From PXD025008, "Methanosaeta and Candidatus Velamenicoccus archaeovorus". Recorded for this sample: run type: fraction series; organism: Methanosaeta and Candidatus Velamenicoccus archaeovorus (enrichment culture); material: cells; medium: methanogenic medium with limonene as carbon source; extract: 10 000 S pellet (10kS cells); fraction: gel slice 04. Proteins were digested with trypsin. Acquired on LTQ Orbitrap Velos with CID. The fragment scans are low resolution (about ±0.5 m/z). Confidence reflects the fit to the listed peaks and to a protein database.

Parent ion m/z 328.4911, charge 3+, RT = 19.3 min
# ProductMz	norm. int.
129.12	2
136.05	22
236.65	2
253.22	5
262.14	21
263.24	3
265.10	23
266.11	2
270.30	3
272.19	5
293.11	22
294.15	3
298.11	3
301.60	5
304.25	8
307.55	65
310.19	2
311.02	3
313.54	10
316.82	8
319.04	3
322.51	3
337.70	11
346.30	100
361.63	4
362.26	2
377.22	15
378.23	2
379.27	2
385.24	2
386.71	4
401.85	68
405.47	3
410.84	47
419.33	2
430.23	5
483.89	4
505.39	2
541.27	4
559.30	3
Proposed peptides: {"YEWKDSR": "very high, 99%"}
Calculated mass: 982.4508 Da
Explained intensity: 67%
Bond coverage: 5 of 6
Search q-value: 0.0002
Observed mass: 982.451 Da
Annotation:
262.14  y2
377.22  y3
253.22  y4++
346.30  y5++
410.84  y6++
293.11  b2
304.25  b4++
361.63  b5++
401.85  y6-H2O++
265.10  a2
136.05  imm Y
378.23  y3 isotope